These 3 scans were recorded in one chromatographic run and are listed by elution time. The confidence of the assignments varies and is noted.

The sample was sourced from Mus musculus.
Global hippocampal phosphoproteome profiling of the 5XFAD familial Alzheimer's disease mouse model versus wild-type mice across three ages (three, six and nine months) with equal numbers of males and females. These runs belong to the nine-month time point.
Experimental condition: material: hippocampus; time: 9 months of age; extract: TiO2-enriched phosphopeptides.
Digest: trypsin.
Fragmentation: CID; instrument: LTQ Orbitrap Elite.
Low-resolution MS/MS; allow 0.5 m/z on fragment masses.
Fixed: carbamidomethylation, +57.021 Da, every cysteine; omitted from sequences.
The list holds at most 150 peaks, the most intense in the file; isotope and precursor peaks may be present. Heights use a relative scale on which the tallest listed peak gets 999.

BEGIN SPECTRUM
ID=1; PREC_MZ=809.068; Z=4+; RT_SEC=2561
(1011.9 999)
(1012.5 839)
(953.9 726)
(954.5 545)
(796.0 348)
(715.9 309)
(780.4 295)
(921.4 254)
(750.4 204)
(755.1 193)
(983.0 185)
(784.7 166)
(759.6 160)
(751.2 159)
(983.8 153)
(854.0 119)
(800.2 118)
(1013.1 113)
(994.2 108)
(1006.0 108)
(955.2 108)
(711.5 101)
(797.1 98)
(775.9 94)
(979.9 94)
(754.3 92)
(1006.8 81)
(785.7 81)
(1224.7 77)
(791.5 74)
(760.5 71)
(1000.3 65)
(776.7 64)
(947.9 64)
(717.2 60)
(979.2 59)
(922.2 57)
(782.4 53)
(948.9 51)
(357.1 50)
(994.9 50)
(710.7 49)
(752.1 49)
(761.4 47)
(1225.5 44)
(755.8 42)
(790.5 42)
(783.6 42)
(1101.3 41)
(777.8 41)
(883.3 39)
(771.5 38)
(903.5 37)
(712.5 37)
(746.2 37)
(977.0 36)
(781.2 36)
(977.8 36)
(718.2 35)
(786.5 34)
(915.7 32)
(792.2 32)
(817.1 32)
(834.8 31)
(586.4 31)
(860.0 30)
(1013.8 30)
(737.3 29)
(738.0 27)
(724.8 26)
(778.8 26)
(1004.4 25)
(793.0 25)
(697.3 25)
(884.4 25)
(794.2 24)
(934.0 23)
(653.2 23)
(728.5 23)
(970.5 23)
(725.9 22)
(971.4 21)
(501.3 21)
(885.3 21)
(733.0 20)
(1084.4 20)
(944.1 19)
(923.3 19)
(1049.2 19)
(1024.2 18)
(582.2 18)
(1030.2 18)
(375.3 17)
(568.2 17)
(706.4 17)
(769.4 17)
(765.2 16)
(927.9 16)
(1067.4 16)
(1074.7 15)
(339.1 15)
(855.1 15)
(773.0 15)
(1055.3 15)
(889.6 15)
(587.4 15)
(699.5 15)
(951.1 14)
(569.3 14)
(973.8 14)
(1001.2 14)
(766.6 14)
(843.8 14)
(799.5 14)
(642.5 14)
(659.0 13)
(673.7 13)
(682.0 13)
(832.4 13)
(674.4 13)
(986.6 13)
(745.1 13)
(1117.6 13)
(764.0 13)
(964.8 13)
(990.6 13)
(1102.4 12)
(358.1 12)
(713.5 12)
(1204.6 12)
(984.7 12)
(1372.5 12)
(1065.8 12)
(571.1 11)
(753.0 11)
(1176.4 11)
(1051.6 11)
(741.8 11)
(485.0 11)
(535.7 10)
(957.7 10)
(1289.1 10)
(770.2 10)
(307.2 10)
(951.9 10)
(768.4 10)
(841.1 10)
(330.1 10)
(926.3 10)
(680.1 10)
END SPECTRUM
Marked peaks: {"1101.3": "y9+", "953.9": "y25+++", "1011.9": "y27+++ +SS", "586.4": "b6+", "970.5": "b10+", "357.1": "b4-H2O+", "780.4": "y6-NH3+ or b23-H3PO4+++", "921.4": "y24+++ or y25-H3PO4+++", "358.1": "b4-H2O+ isotope", "587.4": "b6+ isotope", "1102.4": "y9+ isotope"}
Possible identities: {"AESSPNAEPSDEGNSREHS(+79.97)AGSCTNFQCK": 0.45, "AESSPNAEPS(+79.97)DEGNSREHSAGSCTNFQCK": 0.20, "AESSPNAEPSDEGNSREHSAGS(+79.97)CTNFQCK": 0.10, "AESSPNAEPSDEGNS(+79.97)REHSAGSCTNFQCK": 0.10}
Positional isomers that this scan does not fully resolve.
Observed mass: 3232.243 Da

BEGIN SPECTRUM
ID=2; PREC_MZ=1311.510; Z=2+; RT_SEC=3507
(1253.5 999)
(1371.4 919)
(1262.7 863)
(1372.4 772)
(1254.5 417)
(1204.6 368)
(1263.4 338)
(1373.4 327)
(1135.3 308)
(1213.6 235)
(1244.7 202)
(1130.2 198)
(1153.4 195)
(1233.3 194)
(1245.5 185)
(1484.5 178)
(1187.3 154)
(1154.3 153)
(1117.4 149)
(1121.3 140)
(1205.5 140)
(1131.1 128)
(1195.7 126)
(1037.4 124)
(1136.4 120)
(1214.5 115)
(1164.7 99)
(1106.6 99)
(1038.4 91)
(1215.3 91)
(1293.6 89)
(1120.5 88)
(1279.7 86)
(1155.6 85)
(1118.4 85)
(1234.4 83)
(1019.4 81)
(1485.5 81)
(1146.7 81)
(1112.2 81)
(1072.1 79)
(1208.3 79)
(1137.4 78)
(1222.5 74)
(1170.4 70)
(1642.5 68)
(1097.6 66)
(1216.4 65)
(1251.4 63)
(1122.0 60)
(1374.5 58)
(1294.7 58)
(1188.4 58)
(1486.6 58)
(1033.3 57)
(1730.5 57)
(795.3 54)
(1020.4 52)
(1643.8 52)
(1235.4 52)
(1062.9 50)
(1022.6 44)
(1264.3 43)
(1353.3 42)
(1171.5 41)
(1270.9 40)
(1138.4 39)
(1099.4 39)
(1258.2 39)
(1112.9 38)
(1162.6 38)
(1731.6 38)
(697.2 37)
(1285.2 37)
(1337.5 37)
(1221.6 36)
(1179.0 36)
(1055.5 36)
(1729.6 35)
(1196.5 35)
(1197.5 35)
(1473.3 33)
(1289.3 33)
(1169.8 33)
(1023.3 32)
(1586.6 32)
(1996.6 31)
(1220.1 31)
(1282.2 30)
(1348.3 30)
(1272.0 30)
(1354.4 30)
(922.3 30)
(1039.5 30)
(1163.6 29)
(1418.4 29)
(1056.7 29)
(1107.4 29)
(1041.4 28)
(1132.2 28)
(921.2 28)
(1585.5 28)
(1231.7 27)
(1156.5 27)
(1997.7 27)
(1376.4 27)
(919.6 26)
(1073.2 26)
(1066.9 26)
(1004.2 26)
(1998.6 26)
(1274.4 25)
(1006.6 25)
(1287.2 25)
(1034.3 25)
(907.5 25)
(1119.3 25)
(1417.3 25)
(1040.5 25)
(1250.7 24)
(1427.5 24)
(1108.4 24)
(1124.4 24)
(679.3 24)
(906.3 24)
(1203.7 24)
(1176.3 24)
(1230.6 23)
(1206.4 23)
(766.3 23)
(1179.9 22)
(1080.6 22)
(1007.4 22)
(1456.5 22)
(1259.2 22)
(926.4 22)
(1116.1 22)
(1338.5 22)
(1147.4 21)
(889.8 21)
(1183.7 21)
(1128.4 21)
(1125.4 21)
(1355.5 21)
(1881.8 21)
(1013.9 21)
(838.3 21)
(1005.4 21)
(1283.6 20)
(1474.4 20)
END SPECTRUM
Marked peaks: {"1033.3": "y9+", "1187.3": "y11+ +GP", "1274.4": "y12+ +S", "1371.4": "y13+ +P", "1484.5": "y14+ +L", "1585.5": "y15+ +T", "1642.5": "y16+ +G", "1729.6": "y17+ +S", "1204.6": "y22++", "1037.4": "b9+", "1251.4": "b11+ +TL", "1155.6": "y22-H3PO4++", "795.3": "b7-H3PO4+", "1121.3": "b10-NH3+", "1153.4": "b11-H3PO4+", "1233.3": "b11-H2O+", "1337.5": "b13-H3PO4+", "1417.3": "b13-H2O+", "1418.4": "b13-NH3+", "1474.4": "b14-H2O+", "1130.2": "b22-H3PO4++ or y10+", "1262.7": "p-H3PO4++", "1034.3": "y9+ isotope", "1038.4": "b9+ isotope", "1154.3": "b11-H3PO4+ isotope", "1188.4": "y11+ isotope", "1338.5": "b13-H3PO4+ isotope", "1372.4": "y13+ isotope", "1485.5": "y14+ isotope", "1586.6": "y15+ isotope"}
Possible identities: {"TLSQS(+79.97)S(+79.97)ESGTLPSGPPGHTM(+15.99)EVSC": 0.30, "TLS(+79.97)QSS(+79.97)ESGTLPSGPPGHTM(+15.99)EVSC": 0.25, "TLS(+79.97)QS(+79.97)SESGTLPSGPPGHTM(+15.99)EVSC": 0.15, "TLSQS(+79.97)SES(+79.97)GTLPSGPPGHTM(+15.99)EVSC": 0.10}
Positional isomers that this scan does not fully resolve.
Observed mass: 2621.005 Da

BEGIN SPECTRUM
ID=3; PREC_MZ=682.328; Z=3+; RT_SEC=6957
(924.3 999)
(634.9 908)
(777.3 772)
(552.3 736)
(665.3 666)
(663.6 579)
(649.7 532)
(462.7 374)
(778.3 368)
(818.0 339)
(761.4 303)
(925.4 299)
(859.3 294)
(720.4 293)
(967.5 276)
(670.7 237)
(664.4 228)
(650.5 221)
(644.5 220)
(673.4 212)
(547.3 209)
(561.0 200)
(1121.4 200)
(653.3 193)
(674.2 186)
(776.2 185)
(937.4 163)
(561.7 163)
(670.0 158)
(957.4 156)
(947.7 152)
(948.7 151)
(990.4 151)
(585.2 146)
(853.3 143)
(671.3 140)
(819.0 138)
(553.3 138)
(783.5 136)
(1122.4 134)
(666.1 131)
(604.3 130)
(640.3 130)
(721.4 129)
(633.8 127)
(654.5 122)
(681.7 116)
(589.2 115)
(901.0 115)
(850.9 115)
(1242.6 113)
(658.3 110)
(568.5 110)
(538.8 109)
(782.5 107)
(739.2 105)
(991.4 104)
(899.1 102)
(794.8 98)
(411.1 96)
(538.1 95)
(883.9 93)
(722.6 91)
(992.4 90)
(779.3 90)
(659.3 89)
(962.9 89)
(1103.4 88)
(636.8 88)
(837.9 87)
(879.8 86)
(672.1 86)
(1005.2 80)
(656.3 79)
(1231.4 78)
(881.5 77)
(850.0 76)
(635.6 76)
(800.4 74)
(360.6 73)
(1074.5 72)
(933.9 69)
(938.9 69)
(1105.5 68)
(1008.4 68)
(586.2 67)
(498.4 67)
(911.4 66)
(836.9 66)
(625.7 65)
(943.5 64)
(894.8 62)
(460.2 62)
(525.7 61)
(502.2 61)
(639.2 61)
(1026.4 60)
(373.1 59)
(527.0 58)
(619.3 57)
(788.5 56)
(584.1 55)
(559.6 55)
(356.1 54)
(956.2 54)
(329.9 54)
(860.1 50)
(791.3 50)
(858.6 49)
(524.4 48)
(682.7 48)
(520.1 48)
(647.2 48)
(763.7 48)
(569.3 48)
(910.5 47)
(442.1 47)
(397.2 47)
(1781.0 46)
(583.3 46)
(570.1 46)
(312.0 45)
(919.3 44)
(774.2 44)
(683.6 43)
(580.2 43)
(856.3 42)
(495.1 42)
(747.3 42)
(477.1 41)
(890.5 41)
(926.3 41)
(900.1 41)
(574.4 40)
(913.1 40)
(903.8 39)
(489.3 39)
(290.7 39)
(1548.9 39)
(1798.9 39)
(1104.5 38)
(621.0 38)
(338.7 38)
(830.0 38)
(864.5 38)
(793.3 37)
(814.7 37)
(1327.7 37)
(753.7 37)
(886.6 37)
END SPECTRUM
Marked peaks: {"720.4": "y6+", "777.3": "y7+ +G", "924.3": "y8+ +F", "462.7": "y8++", "1008.4": "b9+", "1121.4": "b10+ +I", "561.7": "b10++", "634.9": "b11++ +F", "663.6": "b12++ +G", "761.4": "b14++ +PV", "910.5": "b9-H3PO4+", "990.4": "b9-H2O+", "1103.4": "b10-H2O+", "552.3": "b10-H2O++", "901.0": "b17-H3PO4++", "665.3": "a6+", "411.1": "y3+ or b4+", "818.0": "y14++ or b15++", "649.7": "p-H3PO4+++", "721.4": "y6+ isotope", "778.3": "y7+ isotope", "925.4": "y8+ isotope", "991.4": "b9-H2O+ isotope", "1104.5": "b10-H2O+ isotope", "1122.4": "b10+ isotope"}
Possible identities: {"LPSIS(+79.97)DLDSIFGPVLS(+79.97)PK": 0.50, "LPS(+79.97)ISDLDSIFGPVLS(+79.97)PK": 0.40}
Positional isomers that this scan does not fully resolve.
Observed mass: 2043.962 Da